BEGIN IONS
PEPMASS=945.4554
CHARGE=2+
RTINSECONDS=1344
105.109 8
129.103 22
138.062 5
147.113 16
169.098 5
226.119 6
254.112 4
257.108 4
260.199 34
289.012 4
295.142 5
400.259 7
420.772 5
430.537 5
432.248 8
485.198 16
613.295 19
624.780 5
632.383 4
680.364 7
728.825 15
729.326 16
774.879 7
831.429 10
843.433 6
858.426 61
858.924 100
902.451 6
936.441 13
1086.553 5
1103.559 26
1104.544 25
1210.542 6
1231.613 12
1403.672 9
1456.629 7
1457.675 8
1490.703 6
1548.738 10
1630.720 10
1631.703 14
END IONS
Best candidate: SSPAGSGDKPYYTFGDIK, 0.99
Modified residues: none
Molecular formula: C85H124N20O29
Precursor mass error: +6.3 ppm
Bond coverage: 10 of 17
Protein match: Arginine utilization regulatory protein RocR (DEACI_0843, A0A8S0WWD0)
Protein positions: 148-165
Residues the ladder does not order: P3-G5, G7-D8, P10-Y11, T13-F14, G15-D16
Peak assignments:
y1-H2O: 129.103
y1: 147.113
int PAG: 226.119
b3-H2O: 254.112
y2: 260.199
y4: 432.248
int PAGSGD: 485.198
y6: 680.364
int PYYTFG: 729.326
y7: 843.433
y16(2+): 858.426
y16(2+) M+1: 858.924
parent-H2O(2+): 936.441
y9: 1103.559
b12: 1210.542
y10: 1231.613
y12: 1403.672
y13: 1490.703
b16: 1630.720

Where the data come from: The material is from Acididesulfobacillus acetoxydans. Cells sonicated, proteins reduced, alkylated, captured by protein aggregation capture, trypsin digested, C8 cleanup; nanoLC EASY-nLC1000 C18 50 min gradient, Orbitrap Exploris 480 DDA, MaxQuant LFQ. Experimental condition: strain: DSM 29876; material: cells; medium: anoxic basal medium with glycerol and yeast extract; time: mid-exponential phase; treatment: nitrate as electron acceptor (20 mM nitrate). Protease for the digest: trypsin. Instrument used: Orbitrap Exploris 480. Fragmentation used: HCD.